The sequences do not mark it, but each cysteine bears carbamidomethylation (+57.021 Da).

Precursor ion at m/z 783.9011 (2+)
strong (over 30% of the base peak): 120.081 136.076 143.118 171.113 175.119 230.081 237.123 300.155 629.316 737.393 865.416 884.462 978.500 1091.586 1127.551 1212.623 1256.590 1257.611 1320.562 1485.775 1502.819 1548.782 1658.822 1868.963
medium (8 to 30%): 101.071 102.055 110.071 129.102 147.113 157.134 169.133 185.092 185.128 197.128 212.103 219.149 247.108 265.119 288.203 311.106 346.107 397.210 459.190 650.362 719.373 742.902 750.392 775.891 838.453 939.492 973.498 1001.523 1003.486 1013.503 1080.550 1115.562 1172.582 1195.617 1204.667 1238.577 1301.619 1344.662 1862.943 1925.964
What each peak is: 175.119 y1+ +R | 750.392 y6+ | 865.416 y7+ +D | 978.500 y8+ +L | 1091.586 y9+ +L | 1204.667 y10+ +L | 346.107 b3-NH3+ | 459.190 b4-NH3+ | 101.071 a1+ | 120.081 imm F
Plausible peptides:
1. QSM[Oxidation]LLLDAFNKDR: 99%
Mods: oxidation on M3
Calculated monoisotopic mass: 1565.7872 Da
Precursor mass error: +0.3 ppm
Intensity explained: 17%
Bonds covered: 6 of 12
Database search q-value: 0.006
Measured neutral mass: 1565.788 Da
Order taken from the database: Q1-M3, A8-D12

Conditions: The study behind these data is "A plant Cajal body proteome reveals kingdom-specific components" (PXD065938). The sample is from Nicotiana benthamiana. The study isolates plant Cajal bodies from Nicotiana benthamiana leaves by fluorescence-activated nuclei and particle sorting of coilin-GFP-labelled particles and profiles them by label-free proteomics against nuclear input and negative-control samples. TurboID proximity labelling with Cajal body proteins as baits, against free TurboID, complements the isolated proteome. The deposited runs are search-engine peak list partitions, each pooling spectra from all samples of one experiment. The sample: material: leaf nuclear fractions and isolated Cajal bodies; extract: fluorescence-activated sorted nuclei and particles, crosslink reversed; method: label-free, Orbitrap Exploris 480, top20 HCD; pooled peak list. The enzyme used for digestion was trypsin. Where isotope peaks gave a fragment's charge, it was converted to its singly charged m/z.